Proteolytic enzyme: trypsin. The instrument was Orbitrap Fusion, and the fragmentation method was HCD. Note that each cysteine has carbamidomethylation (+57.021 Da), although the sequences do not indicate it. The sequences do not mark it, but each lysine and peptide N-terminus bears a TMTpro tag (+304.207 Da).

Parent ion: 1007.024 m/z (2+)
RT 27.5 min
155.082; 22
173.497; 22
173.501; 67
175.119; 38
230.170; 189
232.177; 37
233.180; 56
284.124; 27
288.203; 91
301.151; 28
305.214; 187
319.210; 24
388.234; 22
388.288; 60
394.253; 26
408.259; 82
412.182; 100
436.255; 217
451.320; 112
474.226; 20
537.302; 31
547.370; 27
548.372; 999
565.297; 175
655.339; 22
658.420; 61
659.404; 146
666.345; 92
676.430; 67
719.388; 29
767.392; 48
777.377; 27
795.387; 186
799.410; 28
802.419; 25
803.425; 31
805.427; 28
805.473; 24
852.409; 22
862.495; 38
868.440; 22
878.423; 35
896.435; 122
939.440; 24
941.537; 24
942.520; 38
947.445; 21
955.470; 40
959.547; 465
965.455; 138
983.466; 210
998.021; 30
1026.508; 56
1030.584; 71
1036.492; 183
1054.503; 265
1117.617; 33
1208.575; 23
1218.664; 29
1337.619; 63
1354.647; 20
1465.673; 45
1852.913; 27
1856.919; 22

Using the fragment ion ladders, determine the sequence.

The uncharged mass of the precursor at m/z 1007.024 (2+) is 2012.033 Da.

y series, read from the C-terminus, starting from water plus a proton (19.018):
y1 451.320: +432.302 = K(+304.21)
y2 548.372: +97.052 = P
y3 676.430: +128.058 = Q
y4 805.473: +129.043 = E
y5 862.495: +57.022 = G
y6 959.547: +97.052 = P
y7 1030.584: +71.037 = A
y8 1117.617: +87.033 = S
y9 1218.664: +101.047 = T
Beyond the last y ion, up to the whole peptide (MH+): 794.38 = a gap, left open

From the N-terminus, the b series, with one proton (1.007) as its origin:
b1 436.255: +435.248 = M with the terminal +304.21
b2 565.297: +129.042 = E
b3 666.345: +101.048 = T
b4 795.387: +129.042 = E
b5 896.435: +101.048 = T
b6 983.466: +87.031 = S
b7 1054.503: +71.037 = A
b9 1208.575: +154.072 = a gap that may be G + P (this step gives no order)
b10 1337.619: +129.044 = E
b11 1465.673: +128.054 = Q
(MH+ - H2O) less the final b ion: 529.36 = a gap that may be K(+304.21) + P (this step gives no order)

The peptide comes out as METETSAPGEQPK, calculated mass 2012.038 Da.

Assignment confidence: high, 99%
Matched peaks: int PG (155.082); int PGE (284.124); whole tag (305.214); a1 (408.259); int PGEQ (412.182); b1 (436.255); y1 (451.320); a2 (537.302); y2 (548.372); b2 (565.297); y3-H2O (658.420); y3-NH3 (659.404); b3 (666.345); y3 (676.430); a4 (767.392); b4-H2O (777.377); b4 (795.387); y4 (805.473); y5 (862.495); a5 (868.440); b5-H2O (878.423); b5 (896.435); y6-H2O (941.537); y6-NH3 (942.520); a6 (955.470); y6 (959.547); b6-H2O (965.455); b6 (983.466); p-H2O++ (998.021); a7 (1026.508); y7 (1030.584); b7-H2O (1036.492); b7 (1054.503); y8 (1117.617); b9 (1208.575); y9 (1218.664); b10 (1337.619); b11 (1465.673)